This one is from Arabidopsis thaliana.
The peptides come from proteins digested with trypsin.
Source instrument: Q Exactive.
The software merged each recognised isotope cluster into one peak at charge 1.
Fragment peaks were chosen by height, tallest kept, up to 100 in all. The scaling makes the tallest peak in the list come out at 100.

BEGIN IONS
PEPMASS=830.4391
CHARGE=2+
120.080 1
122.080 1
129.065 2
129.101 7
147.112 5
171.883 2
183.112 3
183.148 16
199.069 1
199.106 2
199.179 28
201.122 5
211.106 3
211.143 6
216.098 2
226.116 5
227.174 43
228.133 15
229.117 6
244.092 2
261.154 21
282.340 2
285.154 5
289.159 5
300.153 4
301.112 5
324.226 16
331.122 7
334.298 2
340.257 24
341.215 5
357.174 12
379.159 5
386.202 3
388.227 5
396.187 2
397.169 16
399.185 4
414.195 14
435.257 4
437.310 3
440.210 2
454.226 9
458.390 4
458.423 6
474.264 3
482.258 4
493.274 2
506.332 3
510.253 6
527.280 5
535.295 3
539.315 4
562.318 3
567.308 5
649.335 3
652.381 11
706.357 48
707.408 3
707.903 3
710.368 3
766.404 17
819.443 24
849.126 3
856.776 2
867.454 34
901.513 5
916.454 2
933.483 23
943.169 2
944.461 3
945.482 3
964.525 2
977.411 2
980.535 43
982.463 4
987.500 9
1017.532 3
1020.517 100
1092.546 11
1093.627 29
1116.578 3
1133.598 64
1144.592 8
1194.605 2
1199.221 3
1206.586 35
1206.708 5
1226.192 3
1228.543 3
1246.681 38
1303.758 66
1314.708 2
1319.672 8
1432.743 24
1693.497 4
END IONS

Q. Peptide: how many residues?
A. Number of residues: 15.

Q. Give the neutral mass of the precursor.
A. 1658.864 Da = 2 × (m/z − 1.00728).

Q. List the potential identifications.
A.
* LNGELLSNLGNFVNR: 90%

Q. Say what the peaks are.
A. y9 at 1020.517, y10 at 1133.598, y6 at 706.357, int LL at 227.174, y11 at 1246.681, int LL-CO at 199.179, y13 at 1432.743, y7 at 819.443, y8 at 933.483, b4-NH3 at 397.169, b2 at 228.133, b4 at 414.195, b5-NH3 at 510.253, y3 at 388.227, b3 at 285.154, int NGE at 301.112, y2 at 289.159, b5 at 527.280, y10²⁺ at 567.308, int LS at 201.122, int GEL at 300.153, y10-NH3 at 1116.578, int LS-H2O at 183.112, a4 at 386.202, b2-NH3 at 211.106, y5 at 649.335, y4 at 535.295, b7-NH3 at 710.368, y8-NH3 at 916.454, b4-H2O at 396.187, imm. F at 120.080

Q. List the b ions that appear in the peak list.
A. b2, b3, b4 and b5.

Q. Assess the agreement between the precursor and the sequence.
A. The computed m/z is 830.4443; the error is therefore -6.2 ppm.